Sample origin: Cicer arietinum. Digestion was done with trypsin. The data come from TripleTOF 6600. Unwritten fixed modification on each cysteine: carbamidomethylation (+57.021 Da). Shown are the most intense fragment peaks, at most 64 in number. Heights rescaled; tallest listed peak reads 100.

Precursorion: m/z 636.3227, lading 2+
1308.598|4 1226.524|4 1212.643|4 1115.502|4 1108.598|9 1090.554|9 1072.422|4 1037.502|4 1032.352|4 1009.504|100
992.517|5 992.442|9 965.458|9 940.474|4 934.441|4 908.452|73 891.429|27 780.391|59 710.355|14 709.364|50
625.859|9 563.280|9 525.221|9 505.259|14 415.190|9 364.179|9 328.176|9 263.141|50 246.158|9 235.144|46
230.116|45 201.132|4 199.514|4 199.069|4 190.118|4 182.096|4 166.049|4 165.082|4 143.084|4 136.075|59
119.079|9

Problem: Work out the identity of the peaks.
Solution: 246.158: y2, 709.364: y6, 780.391: y7, 908.452: y8, 1009.504: y9, 505.259: y9^2, 263.141: b2, 563.280: b5, 891.429: y8-NH3, 1090.554: y10-H2O, 235.144: a2, 230.116: TQ internal, 415.190: TQAN internal, 136.075: imm. Y

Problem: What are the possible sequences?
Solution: YVTQANSYVAR
Assignment confidence: 99%
Other possibilities: none close

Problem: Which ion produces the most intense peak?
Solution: mz=1009.504; ion=y9; description=the last 9 residues (TQANSYVAR), charge 1+

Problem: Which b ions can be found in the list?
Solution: b2 and b5.